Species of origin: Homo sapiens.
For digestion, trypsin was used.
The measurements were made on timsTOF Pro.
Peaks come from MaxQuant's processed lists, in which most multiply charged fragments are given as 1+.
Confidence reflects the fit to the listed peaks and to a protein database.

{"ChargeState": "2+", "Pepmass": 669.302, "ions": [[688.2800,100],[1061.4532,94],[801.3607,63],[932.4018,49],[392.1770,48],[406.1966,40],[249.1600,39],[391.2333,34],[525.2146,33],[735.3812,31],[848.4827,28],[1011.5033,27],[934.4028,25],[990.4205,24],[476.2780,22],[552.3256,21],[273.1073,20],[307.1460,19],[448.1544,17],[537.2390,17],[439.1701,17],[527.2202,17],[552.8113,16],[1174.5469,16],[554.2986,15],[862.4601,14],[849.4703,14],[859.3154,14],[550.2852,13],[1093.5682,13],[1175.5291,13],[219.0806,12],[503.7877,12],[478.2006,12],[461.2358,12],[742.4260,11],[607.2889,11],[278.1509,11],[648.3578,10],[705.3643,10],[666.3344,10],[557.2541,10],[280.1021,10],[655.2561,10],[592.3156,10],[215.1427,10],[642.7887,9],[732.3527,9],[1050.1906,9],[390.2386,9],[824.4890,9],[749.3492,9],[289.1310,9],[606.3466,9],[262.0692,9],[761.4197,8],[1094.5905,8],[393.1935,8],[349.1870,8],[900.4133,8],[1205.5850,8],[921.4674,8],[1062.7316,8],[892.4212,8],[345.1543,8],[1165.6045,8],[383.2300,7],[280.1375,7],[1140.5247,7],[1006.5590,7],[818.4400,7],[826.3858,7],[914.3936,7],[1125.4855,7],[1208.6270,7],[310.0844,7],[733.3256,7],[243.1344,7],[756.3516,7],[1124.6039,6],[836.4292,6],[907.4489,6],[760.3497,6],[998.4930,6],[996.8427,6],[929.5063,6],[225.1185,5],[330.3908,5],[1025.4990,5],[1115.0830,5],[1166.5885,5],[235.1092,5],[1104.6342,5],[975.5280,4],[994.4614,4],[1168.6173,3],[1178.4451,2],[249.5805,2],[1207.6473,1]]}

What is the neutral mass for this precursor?
It comes to 1336.589 Da, via (m/z − 1.00728) × 2.

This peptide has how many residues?
Peptide length = 10 residues.

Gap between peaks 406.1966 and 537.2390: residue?
That is a gap of 131.0424, so it matches methionine (M) (residue mass 131.0405).

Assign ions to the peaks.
{"307.15": "y2+ +C(+57.02)K", "525.21": "y4+ +SM", "688.28": "y5+ +Y", "801.36": "y6+ +I", "932.40": "y7+ +M", "1061.45": "y8+ +E", "1174.55": "y9+ +L", "406.20": "b3+ +YLE", "537.24": "b4+ +M", "900.41": "b7+ +IYS", "289.13": "y2-H2O+", "392.18": "y6-H2O++", "914.39": "y7-H2O+", "249.16": "a2+"}

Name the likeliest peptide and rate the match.
  YLEMIYSMC(+57.02)K [0.99]

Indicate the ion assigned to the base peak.
It is y5+ at m/z 688.2800: the last 5 residues (YSMCK), charge 1+.

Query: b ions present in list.
b3, b4 and b7.

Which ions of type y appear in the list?
y2, y4, y5, y6, y7, y8 and y9.